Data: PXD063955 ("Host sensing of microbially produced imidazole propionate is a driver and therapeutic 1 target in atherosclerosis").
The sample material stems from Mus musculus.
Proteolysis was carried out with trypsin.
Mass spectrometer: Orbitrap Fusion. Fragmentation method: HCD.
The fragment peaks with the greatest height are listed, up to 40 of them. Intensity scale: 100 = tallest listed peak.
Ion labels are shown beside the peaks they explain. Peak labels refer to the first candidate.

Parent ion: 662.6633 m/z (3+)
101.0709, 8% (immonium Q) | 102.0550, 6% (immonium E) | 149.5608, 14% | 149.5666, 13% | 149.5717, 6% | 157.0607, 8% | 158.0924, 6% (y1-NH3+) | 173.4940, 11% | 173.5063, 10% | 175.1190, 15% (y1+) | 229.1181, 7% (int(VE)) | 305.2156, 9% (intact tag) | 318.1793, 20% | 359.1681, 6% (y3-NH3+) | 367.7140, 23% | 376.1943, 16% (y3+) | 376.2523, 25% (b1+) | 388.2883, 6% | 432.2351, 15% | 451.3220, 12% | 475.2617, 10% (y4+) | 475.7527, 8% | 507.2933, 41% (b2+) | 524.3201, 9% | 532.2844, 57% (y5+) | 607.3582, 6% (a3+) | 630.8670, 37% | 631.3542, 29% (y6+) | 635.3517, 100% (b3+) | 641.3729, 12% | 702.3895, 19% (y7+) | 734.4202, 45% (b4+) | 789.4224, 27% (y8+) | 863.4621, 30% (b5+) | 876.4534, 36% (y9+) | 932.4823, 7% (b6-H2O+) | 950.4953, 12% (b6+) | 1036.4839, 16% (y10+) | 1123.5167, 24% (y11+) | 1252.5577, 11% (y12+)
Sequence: (tmtpro)-AMQVESC(cam)SSAVGVSNR
Certainty: 99%
Lower-ranked matches: n/a
Modifications: a TMTpro tag on the N-terminus and carbamidomethylation on C7; Chemical formula: C73[13C]7H137N23[15N]2O29S2; Share of listed intensity explained: 74%; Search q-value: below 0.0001; Source protein: Nuclear factor of activated T-cells 5 (Nfat5, Q9WV30); Location: 102-117; Precursor neutral mass: 1984.968 Da; Order not fixed by the main ion series: S14-N15